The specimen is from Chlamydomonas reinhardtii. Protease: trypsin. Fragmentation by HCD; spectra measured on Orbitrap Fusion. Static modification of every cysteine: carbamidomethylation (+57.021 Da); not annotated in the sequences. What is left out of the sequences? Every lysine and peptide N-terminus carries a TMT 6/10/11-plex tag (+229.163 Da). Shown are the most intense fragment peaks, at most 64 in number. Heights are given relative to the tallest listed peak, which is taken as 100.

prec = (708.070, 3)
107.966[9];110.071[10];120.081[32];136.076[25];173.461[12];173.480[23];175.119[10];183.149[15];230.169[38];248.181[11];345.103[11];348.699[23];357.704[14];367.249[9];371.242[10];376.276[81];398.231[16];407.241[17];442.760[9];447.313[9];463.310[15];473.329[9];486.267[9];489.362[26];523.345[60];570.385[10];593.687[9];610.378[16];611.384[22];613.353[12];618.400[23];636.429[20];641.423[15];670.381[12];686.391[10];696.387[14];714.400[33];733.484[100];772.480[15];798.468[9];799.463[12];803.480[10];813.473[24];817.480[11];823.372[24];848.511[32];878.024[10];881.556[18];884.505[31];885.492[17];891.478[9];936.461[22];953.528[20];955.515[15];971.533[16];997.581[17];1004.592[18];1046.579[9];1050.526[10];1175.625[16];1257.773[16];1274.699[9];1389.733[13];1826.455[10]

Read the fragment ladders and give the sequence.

Neutral mass 2121.188 Da (precursor m/z 708.070, 3+).

y series, C-terminal end first, starting from the mass of water plus a proton (19.018):
y1 376.276: +357.258 = K(+229.16)
y2 523.345: +147.069 = F
y3 636.429: +113.084 = L/I
y4 733.484: +97.055 = P
y5 848.511: +115.027 = D
y7 1004.592: +156.081 = a gap that could be G + V
What remains between the final y ion and the whole peptide (MH+)? 1117.60 = a gap, not read here

With a proton (1.007) as the starting point, the b ladder from the N-terminus reads:
b? 613.353: +612.346 = a gap, not read here
b? 714.400: +101.047 = T
b? 813.473: +99.073 = V
b? 884.505: +71.032 = A
b? 971.533: +87.028 = S
b? 1175.625: +204.092 = a gap that could be F + G
b? 1274.699: +99.074 = V
b? 1389.733: +115.034 = D

b 971.533 plus y 1004.592 differs from the neutral mass plus two protons by 147.08 = F
b 1175.625 plus y 1004.592 differs from the neutral mass plus two protons by 57.01 = G

From these steps alone: [612.346]TVASFGVDPLFK. L is written for L/I.

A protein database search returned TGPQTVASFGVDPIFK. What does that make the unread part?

612.346 Da is [+229.1629]-TGPQ, whose residues add up to 612.343.
Total: 2121.188 Da calculated, 2121.188 Da from the precursor.

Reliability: very high, 99%
Fragment matches:
F immonium	120.081
cleaved tag	230.169
y4++	367.249
y1+	376.276
y2+	523.345
b4+	613.353
y3+	636.429
b5-H2O+	696.387
b5+	714.400
y4+	733.484
b6+	813.473
y5+	848.511
b7+	884.505
b8-H2O+	953.528
b8+	971.533
y7+	1004.592
b10+	1175.625
b11+	1274.699
b12+	1389.733